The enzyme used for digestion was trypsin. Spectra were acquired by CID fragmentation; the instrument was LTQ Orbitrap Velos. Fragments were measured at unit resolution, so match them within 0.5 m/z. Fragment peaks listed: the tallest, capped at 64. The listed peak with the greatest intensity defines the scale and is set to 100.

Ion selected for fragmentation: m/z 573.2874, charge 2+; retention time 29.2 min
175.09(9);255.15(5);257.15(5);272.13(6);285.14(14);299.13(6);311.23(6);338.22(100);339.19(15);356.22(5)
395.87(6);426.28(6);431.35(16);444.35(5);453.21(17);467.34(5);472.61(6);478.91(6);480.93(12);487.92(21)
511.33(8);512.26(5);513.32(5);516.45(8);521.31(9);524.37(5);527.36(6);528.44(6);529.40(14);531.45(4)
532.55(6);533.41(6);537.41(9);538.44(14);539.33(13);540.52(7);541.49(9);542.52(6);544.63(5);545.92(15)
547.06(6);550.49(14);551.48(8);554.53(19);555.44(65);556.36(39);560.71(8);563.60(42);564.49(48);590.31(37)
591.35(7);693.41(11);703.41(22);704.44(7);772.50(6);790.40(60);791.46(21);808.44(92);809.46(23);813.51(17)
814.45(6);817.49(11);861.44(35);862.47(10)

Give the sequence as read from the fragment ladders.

The precursor at m/z 573.2874, charge 2+, has a neutral mass of 1144.560 Da.

y ions: C-terminus first, starting mass water plus a proton (19.018):
y1 175.09: +156.07 = R
y2 338.22: +163.13 = Y
y3 453.21: +114.99 = D
y4 590.31: +137.10 = H
y5 703.41: +113.10 = L/I
y6 790.40: +86.99 = S
y7 861.44: +71.04 = A
Gap from the last y ion to MH+: 284.13 = a gap that may be F + H, or H + M(+15.99), or K/Q + R (this step gives no order)

We read the b series from the N-terminus, starting from a proton (1.007):
b? 285.14: +284.13 = a gap that may be F + H, or H + M(+15.99), or K/Q + R (this step gives no order)
b? 356.22: +71.08 = A
b? 693.41: +337.19 = an open gap
b? 808.44: +115.03 = D
Remaining mass between the last b ion and MH+ - H2O: 319.12 = a gap that may be R + Y (this step gives no order)

Putting the steps together: [284.13]ASLHDYR. This is not a full sequence. Each L may be isoleucine.

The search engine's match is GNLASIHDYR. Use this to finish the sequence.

GNL weighs 284.148, for the gap of 284.13.
Total: 1144.563 Da calculated, 1144.560 Da from the precursor.

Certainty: 0.99
What each peak is: 175.09: y1; 257.15: a3; 285.14: b3; 338.22: y2; 356.22: b4; 426.28: b5-NH3; 431.35: y7^2; 453.21: y3; 487.92: y8^2; 564.49: precursor-H2O^2; 590.31: y4; 591.35: y4 M+1; 693.41: b7; 703.41: y5; 704.44: y5 M+1; 772.50: y6-H2O; 790.40: y6; 791.46: y6 M+1; 808.44: b8; 809.46: b8 M+1; 861.44: y7; 862.47: y7 M+1